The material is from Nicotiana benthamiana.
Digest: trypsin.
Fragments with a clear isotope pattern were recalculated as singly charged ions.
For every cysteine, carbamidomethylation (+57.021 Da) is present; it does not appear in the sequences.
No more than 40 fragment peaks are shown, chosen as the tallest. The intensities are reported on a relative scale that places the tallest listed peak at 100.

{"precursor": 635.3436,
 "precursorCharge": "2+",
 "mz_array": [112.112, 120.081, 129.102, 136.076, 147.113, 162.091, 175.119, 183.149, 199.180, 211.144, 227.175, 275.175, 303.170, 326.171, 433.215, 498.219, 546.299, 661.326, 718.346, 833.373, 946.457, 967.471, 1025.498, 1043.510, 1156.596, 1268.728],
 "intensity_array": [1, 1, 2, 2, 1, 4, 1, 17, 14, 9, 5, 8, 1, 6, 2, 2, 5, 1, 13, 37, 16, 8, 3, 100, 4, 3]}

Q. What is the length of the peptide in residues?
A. It has 12 residues.

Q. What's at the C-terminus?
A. Arginine, R.

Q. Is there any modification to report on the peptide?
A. The answer is no.

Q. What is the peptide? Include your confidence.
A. ILPLDGDLNSGR
Chance of being right: 0.99

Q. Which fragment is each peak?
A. [(175.12, "y1+"), (183.15, "LP-CO internal"), (199.18, "a2+"), (211.14, "LP internal"), (227.18, "b2+"), (326.17, "PLD internal"), (433.22, "y4+"), (498.22, "PLDGD internal"), (546.30, "y5+"), (661.33, "y6+"), (718.35, "y7+"), (833.37, "y8+"), (946.46, "y9+"), (1025.50, "y10-H2O+"), (1043.51, "y10+"), (1156.60, "y11+")]

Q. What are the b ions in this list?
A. b2.

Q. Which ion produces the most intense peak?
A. m/z 1043.510 is due to y10+, that is, the last 10 residues (PLDGDLNSGR), charge 1+.

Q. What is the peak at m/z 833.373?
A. The peak at m/z 833.373 is y8+: the last 8 residues (DGDLNSGR), charge 1+.

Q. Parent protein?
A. Uncharacterized protein LOC104214449 isoform X1 (LOC104214449, A0A1U7VBQ2, Nicotiana sylvestris), residues 325 to 336 (other genes whose proteins hold it: 3).